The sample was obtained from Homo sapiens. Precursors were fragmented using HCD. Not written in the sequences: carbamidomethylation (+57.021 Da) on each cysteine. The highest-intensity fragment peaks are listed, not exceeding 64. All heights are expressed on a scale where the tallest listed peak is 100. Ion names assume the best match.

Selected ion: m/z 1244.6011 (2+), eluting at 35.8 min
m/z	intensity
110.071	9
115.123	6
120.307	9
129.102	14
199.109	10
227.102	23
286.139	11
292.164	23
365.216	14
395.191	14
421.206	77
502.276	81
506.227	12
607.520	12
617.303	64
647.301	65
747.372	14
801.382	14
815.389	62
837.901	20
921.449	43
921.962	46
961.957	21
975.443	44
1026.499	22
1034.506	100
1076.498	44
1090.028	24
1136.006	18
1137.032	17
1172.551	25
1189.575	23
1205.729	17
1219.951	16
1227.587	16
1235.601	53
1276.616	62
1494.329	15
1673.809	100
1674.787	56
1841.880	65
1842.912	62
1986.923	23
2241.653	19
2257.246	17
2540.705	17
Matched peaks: {"y3 +FAK": 365.22, "y4 +H": 502.28, "y5 +D": 617.30, "y9": 975.44, "y10 +T": 1076.50, "y11 +I": 1189.58, "y12 +S": 1276.62, "y16": 1673.81, "y18 +PA": 1841.88, "y18(2+)": 921.45, "y20(2+) +PE": 1034.51, "b2 +YK": 292.16, "b3 +E": 421.21, "b5 +PE": 647.30, "b7 +PA": 815.39, "b9 +PN": 1026.50, "b19": 1986.92, "y1-H2O": 129.10, "y11-NH3": 1172.55, "y21-H2O(2+)": 1090.03, "precursor-H2O(2+)": 1235.60, "internal EP-CO": 199.11, "internal EP": 227.10, "internal PEPA": 395.19, "immonium H": 110.07}
Likeliest peptide: YKEPEPAPNSVSITGSVDDHFAK, probability 99%
Mods: none
Theoretical neutral mass: 2487.1918 Da
Explained intensity: 71%
From protein: Transcription cofactor vestigial-like protein 4 (VGLL4, Q14135)
Residues: 221-243
Residues the ladder does not order: Y1-K2, P4-E5, P6-A7, P8-N9, S10-V11, G15-D18, F21-K23